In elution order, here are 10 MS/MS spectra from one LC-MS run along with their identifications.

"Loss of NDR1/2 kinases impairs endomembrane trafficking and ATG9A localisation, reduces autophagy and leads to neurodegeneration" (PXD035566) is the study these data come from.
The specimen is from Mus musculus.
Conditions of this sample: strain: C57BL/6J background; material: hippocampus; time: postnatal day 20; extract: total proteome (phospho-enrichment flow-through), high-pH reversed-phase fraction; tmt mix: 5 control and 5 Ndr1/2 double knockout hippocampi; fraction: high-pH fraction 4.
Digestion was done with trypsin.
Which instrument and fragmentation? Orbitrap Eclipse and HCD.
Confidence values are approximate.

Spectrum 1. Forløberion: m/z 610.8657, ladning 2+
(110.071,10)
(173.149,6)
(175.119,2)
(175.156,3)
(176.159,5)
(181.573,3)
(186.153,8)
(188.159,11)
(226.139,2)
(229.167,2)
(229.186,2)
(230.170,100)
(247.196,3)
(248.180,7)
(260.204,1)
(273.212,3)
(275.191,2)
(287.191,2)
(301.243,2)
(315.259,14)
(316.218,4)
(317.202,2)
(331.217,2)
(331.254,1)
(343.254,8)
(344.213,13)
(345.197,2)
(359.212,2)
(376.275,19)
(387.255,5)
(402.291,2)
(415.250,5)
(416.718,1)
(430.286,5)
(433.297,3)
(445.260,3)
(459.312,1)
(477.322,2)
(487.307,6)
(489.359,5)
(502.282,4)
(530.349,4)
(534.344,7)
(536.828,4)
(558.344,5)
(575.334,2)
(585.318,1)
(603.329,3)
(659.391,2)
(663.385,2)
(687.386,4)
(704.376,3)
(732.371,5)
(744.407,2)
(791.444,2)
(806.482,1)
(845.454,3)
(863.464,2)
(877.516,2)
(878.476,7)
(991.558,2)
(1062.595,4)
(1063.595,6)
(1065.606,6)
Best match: (tmt)-ISGAEGTK(tmt) 99%
Theoretical neutral mass: 1219.7178 Da
Precursor neutral mass: 1219.717 Da
Annotated peaks: cleaved tag (230.170), y1+ (376.275), a1+ (315.259), b1+ (343.254), y3+ (534.344), y7+ (878.476), b3+ (487.307), b2+ (430.286), b4+ (558.344), a4+ (530.349), b5+ (687.386), b7+ (845.454), y6+ (791.444), b6+ (744.407), a5+ (659.391), a2+ (402.291), y4+ (663.385), y2+ (477.322), a3+ (459.312)

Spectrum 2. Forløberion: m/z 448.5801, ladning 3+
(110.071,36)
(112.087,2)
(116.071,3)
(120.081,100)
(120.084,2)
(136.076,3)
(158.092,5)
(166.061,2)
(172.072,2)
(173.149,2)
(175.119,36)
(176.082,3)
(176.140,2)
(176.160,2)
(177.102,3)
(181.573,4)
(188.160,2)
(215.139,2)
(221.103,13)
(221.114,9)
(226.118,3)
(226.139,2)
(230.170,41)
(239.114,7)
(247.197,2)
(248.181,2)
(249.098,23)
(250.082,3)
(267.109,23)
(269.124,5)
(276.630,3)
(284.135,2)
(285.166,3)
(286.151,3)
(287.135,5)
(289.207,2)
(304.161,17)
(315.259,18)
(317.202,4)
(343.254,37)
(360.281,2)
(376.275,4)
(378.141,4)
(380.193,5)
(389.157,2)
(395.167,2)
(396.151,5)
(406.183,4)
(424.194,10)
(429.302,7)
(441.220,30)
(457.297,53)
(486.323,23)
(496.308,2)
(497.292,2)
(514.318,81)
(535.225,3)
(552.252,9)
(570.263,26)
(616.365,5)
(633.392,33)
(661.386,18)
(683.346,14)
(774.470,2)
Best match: (tmt)-LNGFLEHER 99%
Theoretical neutral mass: 1342.7196 Da
Precursor neutral mass: 1342.718 Da
Annotated peaks: imm. F (120.081), b3+ (514.318), b2+ (457.297), cleaved tag (230.170), b1+ (343.254), imm. H (110.071), y1+ (175.119), a4+ (633.392), y3+ (441.220), y4+ (570.263), internal EH (267.109), internal EH-H2O (249.098), a3+ (486.323), b4+ (661.386), a1+ (315.259), y2+ (304.161), y5+ (683.346), y3-NH3+ (424.194), y3++ (221.114), y4-H2O+ (552.252), a2+ (429.302), internal EH-CO (239.114), y1-NH3+ (158.092), internal EHE (396.151), y2-NH3+ (287.135), internal LEH (380.193), internal EHE-H2O (378.141), y4-H2O++ (276.630), y2-H2O+ (286.151), b5+ (774.470), imm. R-NH3 (112.087), internal NG (172.072), b3-H2O+ (496.308), b3-NH3+ (497.292)

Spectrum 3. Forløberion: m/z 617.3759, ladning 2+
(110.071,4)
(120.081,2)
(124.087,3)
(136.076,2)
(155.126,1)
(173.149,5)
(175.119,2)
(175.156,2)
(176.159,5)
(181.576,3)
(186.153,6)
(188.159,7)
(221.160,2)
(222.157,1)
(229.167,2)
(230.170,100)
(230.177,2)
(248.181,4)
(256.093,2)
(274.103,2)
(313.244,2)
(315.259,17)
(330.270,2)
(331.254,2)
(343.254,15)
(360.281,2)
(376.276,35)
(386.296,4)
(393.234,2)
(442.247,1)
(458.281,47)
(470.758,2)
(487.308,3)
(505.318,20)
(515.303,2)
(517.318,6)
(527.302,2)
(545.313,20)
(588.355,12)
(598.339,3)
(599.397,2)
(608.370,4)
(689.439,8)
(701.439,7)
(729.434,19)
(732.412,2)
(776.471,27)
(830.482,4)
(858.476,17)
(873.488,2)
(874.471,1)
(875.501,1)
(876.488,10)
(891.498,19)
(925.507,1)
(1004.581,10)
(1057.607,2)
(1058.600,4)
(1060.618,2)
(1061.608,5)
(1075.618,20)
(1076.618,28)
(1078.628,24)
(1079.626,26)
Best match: (tmt)-LDSALEK(tmt) 95%
Theoretical neutral mass: 1232.7382 Da
Precursor neutral mass: 1232.737 Da
Annotated peaks: cleaved tag (230.170), b2+ (458.281), y1+ (376.276), y5+ (776.471), b3+ (545.313), y2+ (505.318), b5+ (729.434), y6+ (891.498), b6+ (858.476), a1+ (315.259), b1+ (343.254), y4+ (689.439), a5+ (701.439), a3+ (517.318), a6+ (830.482), precursor-H2O++ (608.370), y2-H2O+ (487.308), b4-H2O+ (598.339), internal DSA-H2O (256.093), b3-H2O+ (527.302), internal DSA (274.103), y6-H2O+ (873.488), y6-NH3+ (874.471)

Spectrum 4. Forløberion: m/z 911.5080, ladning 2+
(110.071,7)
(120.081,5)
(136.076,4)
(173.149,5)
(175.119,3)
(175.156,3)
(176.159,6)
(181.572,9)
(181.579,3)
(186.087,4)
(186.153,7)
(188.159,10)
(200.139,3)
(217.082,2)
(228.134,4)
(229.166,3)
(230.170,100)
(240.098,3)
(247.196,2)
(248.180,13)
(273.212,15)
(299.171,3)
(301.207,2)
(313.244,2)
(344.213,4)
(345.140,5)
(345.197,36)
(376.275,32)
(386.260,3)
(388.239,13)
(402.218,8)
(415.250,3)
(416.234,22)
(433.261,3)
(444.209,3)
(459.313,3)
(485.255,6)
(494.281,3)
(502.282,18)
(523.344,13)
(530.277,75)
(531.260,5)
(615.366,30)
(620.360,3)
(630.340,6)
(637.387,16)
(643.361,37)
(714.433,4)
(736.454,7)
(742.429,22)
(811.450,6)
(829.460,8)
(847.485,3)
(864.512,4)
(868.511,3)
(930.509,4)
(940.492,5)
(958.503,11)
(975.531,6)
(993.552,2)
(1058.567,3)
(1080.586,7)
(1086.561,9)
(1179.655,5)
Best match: (tmt)-DANIVSEQVNFK(tmt) 99%
Theoretical neutral mass: 1821.0038 Da
Precursor neutral mass: 1821.001 Da
Annotated peaks: cleaved tag (230.170), b3+ (530.277), b4+ (643.361), b1+ (345.197), y1+ (376.275), a4+ (615.366), b2+ (416.234), b5+ (742.429), a3+ (502.282), y3+ (637.387), a2+ (388.239), y2+ (523.344), b7+ (958.503), b8+ (1086.561), b6+ (829.460), y4+ (736.454), y7+ (1080.586), b6-H2O+ (811.450), internal SEQ (345.140), y8+ (1179.655), imm. F (120.081), b7-H2O+ (940.492), a5+ (714.433), a7+ (930.509), internal NI (228.134), y5+ (864.512), internal AN (186.087), internal NI-CO (200.139), a8+ (1058.567), y3-NH3+ (620.360), internal ANI (299.171), y5-NH3+ (847.485), internal VSEQ (444.209), internal SE (217.082), y6+ (993.552)

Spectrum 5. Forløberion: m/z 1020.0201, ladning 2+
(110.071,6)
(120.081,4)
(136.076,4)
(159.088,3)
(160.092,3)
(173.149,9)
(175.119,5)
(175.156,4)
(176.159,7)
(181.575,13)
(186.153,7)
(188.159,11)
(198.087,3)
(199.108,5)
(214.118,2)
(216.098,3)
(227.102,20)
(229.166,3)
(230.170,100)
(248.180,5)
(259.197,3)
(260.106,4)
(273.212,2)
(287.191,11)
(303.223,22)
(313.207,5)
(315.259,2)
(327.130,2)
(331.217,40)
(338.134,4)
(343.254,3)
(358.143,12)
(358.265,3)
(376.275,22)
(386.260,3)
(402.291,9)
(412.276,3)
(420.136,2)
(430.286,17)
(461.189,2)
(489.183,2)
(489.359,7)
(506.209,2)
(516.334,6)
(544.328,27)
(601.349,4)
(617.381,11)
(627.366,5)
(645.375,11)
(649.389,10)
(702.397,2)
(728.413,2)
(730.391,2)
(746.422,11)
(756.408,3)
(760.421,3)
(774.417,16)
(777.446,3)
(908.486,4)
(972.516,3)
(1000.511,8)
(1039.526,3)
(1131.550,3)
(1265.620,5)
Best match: (tmt)-TVNTEPEMMQC(cam)LK(tmt) 99%
Theoretical neutral mass: 2038.0303 Da
Precursor neutral mass: 2038.026 Da
Annotated peaks: cleaved tag (230.170), b1+ (331.217), b3+ (544.328), a1+ (303.223), y1+ (376.275), internal EP (227.102), b2+ (430.286), b5+ (774.417), internal PEM (358.143), a4+ (617.381), b4+ (645.375), a5+ (746.422), y3+ (649.389), a2+ (402.291), b7+ (1000.511), y2+ (489.359), a3+ (516.334), y8+ (1265.620), internal EP-CO (199.108), b4-H2O+ (627.366), y5+ (908.486), internal MQ (260.106), y4+ (777.446), b2-H2O+ (412.276), b8+ (1131.550), a7+ (972.516), internal NT-H2O (198.087), b5-H2O+ (756.408), y6+ (1039.526), y4-NH3+ (760.421), internal NT (216.098), y1-H2O+ (358.265), internal PEMM (489.183), internal VN (214.118), internal MQC(cam) (420.136)

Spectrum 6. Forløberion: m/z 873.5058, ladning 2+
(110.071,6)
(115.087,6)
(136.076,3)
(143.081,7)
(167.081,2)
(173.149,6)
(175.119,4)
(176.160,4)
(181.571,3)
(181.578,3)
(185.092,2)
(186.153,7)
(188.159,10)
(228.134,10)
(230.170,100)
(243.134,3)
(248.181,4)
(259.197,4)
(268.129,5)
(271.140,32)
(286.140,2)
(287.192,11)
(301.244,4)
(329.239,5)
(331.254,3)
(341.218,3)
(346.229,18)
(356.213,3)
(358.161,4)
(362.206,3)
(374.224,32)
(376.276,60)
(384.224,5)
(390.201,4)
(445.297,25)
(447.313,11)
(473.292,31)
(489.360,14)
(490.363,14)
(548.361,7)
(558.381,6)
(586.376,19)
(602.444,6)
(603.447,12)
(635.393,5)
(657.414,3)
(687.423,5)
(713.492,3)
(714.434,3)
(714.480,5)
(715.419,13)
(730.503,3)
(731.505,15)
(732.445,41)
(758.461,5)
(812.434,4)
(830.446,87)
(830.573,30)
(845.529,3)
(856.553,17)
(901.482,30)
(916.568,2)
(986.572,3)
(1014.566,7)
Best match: (tmt)-GSVLEDAIPSTAK(tmt) 99%
Theoretical neutral mass: 1744.9977 Da
Precursor neutral mass: 1744.997 Da
Annotated peaks: cleaved tag (230.170), b6+ (830.446), y1+ (376.276), y5+ (732.445), b2+ (374.224), b3+ (473.292), b7+ (901.482), a3+ (445.297), b4+ (586.376), a2+ (346.229), b5+ (715.419), b1+ (287.192), y2+ (447.313), y3+ (548.361), b8+ (1014.566), a4+ (558.381), y4+ (635.393), a5+ (687.423), internal PST-H2O (268.129), a1+ (259.197), internal LED (358.161), b6-H2O+ (812.434), a8+ (986.572), y5-H2O+ (714.434), b2-H2O+ (356.213), y6+ (845.529), internal LE (243.134), y7+ (916.568), internal PST (286.140), internal PS (185.092), internal PS-H2O (167.081)

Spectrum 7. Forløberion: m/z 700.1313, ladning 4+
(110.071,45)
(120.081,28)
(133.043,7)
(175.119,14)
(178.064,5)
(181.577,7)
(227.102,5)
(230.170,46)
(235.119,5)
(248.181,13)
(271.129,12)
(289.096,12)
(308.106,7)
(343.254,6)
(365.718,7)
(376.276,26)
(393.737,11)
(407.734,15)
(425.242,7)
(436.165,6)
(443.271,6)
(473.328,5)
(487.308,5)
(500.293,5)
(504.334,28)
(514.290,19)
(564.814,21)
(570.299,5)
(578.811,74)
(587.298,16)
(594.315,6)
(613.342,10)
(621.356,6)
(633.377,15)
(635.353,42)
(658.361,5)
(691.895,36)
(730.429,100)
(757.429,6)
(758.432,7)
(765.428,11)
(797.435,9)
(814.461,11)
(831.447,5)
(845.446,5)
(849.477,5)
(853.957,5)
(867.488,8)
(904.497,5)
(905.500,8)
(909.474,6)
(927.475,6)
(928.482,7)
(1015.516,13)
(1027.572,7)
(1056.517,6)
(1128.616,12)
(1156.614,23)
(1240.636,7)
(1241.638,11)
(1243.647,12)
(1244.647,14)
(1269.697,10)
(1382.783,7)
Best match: (tmt)-RIEGEVNEILFC(cam)QLHPEQK(tmt) 99%
Theoretical neutral mass: 2796.4998 Da
Precursor neutral mass: 2796.496 Da
Annotated peaks: y4+ (730.429), b8++ (578.811), cleaved tag (230.170), imm. H (110.071), b9++ (635.353), b10++ (691.895), imm. F (120.081), y2+ (504.334), y1+ (376.276), b8+ (1156.614), b7++ (514.290), y3+ (633.377), b5++ (407.734), internal C(cam)Q (289.096), a8+ (1128.616), b5+ (814.461), b11++ (765.428), b9+ (1269.697), b5-NH3+ (797.435), y5+ (867.488), b10+ (1382.783), imm. C(cam) (133.043), internal FC(cam) (308.106), b7+ (1027.572), y5-H2O++ (425.242), y4++ (365.718), internal FC(cam)Q (436.165), b13++ (909.474), internal HP (235.119), b8-NH3++ (570.299), b12++ (845.446), y5-H2O+ (849.477), y2-NH3+ (487.308), internal PE (227.102)

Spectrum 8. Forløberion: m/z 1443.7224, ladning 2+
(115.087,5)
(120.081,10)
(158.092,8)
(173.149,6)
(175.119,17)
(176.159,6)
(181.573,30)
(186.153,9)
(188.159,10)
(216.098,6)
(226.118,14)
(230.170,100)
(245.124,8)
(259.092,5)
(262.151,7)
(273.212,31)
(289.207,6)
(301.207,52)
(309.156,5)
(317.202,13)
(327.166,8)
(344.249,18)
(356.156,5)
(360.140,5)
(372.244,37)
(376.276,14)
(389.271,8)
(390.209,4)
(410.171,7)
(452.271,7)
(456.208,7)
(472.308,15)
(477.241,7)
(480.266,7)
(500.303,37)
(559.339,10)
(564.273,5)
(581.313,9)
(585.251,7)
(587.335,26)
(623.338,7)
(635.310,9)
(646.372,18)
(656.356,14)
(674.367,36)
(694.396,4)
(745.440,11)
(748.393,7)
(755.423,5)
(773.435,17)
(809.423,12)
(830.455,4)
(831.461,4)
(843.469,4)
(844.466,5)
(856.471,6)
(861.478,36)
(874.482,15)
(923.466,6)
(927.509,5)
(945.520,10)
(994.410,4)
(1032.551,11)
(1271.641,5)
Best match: (tmt)-AAQSSVTASPQTEEFFDLIASSQSR 99%
Theoretical neutral mass: 2885.4246 Da
Precursor neutral mass: 2885.430 Da
Annotated peaks: cleaved tag (230.170), b1+ (301.207), b3+ (500.303), b2+ (372.244), b5+ (674.367), y8+ (861.478), a1+ (273.212), b4+ (587.335), a2+ (344.249), a5+ (646.372), y1+ (175.119), b6+ (773.435), b7+ (874.482), a3+ (472.308), internal PQ (226.118), b5-H2O+ (656.356), a6+ (745.440), b9+ (1032.551), imm. F (120.081), b8+ (945.520), a4+ (559.339), y6+ (635.310), y1-NH3+ (158.092), internal PQT (327.166), y2-NH3+ (245.124), y4+ (477.241), internal PQTEE (585.251), internal FFD (410.171), y2+ (262.151), internal PQTE (456.208), y7+ (748.393), internal QS (216.098), b7-H2O+ (856.471), internal PQT-H2O (309.156), y5+ (564.273), b8-H2O+ (927.509), b6-H2O+ (755.423), internal EE (259.092), internal TEE (360.140), y3+ (390.209), y8-H2O+ (843.469)

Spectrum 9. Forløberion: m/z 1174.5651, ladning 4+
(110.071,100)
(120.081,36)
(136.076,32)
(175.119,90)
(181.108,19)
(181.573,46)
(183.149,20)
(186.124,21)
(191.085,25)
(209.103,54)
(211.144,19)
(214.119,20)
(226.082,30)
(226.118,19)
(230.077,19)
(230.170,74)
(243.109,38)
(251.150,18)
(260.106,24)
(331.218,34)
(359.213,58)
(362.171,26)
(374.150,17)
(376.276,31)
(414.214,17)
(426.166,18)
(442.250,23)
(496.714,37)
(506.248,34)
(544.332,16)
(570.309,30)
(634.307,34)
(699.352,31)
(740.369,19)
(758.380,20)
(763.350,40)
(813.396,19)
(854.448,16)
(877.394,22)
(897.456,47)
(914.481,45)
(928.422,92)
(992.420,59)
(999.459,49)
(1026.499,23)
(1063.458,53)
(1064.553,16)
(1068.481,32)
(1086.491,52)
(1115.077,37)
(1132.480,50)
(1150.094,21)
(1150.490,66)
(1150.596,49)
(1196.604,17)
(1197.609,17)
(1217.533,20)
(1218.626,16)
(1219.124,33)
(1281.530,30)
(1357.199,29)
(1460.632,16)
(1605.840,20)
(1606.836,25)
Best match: (tmt)-EM(ox)QENDASMQNVVFDYLHATAFQGTPLAQAVEGPSENVRR 90%
Theoretical neutral mass: 4694.2332 Da
Precursor neutral mass: 4694.231 Da
Annotated peaks: imm. H (110.071), b6-CH4SO+ (928.422), y1+ (175.119), cleaved tag (230.170), b8+ (1150.490), b6+ (992.420), b1+ (359.213), internal HA (209.103), b7+ (1063.458), b8-CH4SO+ (1086.491), b8-H2O+ (1132.480), b7-CH4SO+ (999.459), y22++ isotope (1150.596), y8-NH3+ (897.456), y8+ (914.481), b4+ (763.350), internal QN (243.109), imm. F (120.081), y2+ (331.218), b3+ (634.307), b2+ (506.248), y23++ isotope (1219.124), imm. Y (136.076), b4-CH4SO+ (699.352), b3-CH4SO+ (570.309), b9+ (1281.530), internal VFD (362.171), y15-NH3+ isotope (1606.836), internal MQ (260.106), b2-CH4SO+ (442.250), y9-NH3+ (1026.499), b5+ (877.394), y22++ (1150.094), internal NV-CO (186.124), b9-CH4SO+ (1217.533), internal PL-CO (183.149), y15-NH3+ (1605.840), internal NV (214.119), internal PL (211.144), b5-CH4SO+ (813.396), internal ND (230.077), internal HA-CO (181.108), internal LH (251.150), internal FDY (426.166), internal YLH (414.214), y11-NH3+ isotope (1197.609), internal MQN (374.150), y11-NH3+ (1196.604), y23++ (1218.626), y4+ (544.332)

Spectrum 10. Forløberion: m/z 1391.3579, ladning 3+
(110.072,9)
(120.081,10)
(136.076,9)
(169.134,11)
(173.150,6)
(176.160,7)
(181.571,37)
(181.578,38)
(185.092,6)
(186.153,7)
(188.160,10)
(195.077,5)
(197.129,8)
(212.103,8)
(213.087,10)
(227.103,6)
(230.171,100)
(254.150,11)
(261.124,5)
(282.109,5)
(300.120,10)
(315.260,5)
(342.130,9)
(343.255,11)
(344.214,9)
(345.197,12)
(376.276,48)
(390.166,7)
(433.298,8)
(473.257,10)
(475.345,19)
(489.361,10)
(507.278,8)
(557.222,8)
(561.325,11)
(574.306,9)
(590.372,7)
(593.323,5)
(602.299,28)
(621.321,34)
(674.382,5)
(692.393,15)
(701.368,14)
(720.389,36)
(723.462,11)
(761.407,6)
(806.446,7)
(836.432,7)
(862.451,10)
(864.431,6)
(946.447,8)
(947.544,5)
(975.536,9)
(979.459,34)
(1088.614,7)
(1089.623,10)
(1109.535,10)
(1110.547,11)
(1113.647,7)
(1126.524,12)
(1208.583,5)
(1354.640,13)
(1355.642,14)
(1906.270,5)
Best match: (tmt)-NYNVPYEPDSVVM(ox)AEAPVGVETDLIDVGFTDDVK(tmt) 90%
Theoretical neutral mass: 4171.0601 Da
Precursor neutral mass: 4171.052 Da
Annotated peaks: cleaved tag (230.171), y1+ (376.276), b4+ (720.389), b3+ (621.321), y2+ (475.345), a4+ (692.393), internal PVG (254.150), imm. F (120.081), internal PDS (300.120), internal EPD (342.130), imm. Y (136.076), b1+ (344.214), b2+ (507.278), y3+ (590.372), internal PYE (390.166), y5+ (806.446), a3+ (593.323), internal PDS-H2O (282.109)
Likely interfering peptide: (tmt)-DQEVYDFIDPNTEDVAVPEEGDTHIGSFVSFLK(tmt) (3+, m/z 1391.02): b2+ (473.257), y2+ (489.361), b3+ (602.299), b4+ (701.368), y4+ (723.462), b5+ (864.431), b6+ (979.459), y8+ (1113.647), b7+ (1126.524), b9+ (1354.640)